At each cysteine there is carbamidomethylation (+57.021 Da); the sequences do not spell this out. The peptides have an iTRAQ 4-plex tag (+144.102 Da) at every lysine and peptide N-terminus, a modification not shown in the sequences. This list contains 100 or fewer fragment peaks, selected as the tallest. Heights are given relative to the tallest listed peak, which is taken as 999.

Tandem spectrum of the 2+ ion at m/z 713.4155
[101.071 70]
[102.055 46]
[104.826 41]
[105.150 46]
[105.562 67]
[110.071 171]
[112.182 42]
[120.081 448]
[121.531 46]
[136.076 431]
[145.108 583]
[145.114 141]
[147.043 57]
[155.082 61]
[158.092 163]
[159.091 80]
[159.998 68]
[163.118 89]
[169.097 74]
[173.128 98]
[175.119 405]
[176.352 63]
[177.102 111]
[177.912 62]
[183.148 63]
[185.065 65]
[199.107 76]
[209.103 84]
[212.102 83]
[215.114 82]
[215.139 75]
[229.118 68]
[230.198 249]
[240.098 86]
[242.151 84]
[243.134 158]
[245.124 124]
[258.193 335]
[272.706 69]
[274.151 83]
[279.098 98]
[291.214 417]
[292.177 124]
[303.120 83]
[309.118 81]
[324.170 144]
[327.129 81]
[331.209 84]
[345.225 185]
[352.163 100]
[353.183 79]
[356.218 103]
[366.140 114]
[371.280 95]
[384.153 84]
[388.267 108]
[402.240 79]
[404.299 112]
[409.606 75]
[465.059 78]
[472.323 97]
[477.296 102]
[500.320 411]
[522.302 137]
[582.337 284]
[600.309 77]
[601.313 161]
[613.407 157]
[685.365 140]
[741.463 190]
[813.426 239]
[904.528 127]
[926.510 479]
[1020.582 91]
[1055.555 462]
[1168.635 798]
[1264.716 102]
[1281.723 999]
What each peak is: y9 (1168.635) | whole tag (145.108) | y7 (926.510) | y8 (1055.555) | Imm-F (120.081) | Imm-Y (136.076) | b3 (500.320) | y1 (175.119) | b1 (258.193) | a1 (230.198) | y6 (813.426) | b5 (741.463) | y1-NH3 (158.092) | internal-LE (243.134) | b4 (613.407) | y5 (685.365) | y4 (522.302) | b6 (904.528) | y2-NH3 (245.124) | internal-LEL (356.218) | a3 (472.323) | b2 (371.280) | internal-LQ (242.151) | internal-LE-CO (215.139) | Imm-Q (101.071) | Imm-E (102.055)
Potential peptides:
1. LLELQYFISR, 99%
Molecular formula: C65[13C]3H108N15[15N]O17; Calculated mass: 1424.8149 Da; Precursor error: +1.1 ppm; Intensity explained: 52%; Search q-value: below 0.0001; Taxon: Mus musculus; Observed mass: 1424.816 Da; Stretches of unproven order: F7-S9

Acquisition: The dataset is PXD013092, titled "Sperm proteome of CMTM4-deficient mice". The origin of the sample is Mus musculus. Experimental condition: material: sperm; itraq mix: Cmtm4 knockout and wild type. Peptides were produced with trypsin as the protease. MS used: Q Exactive.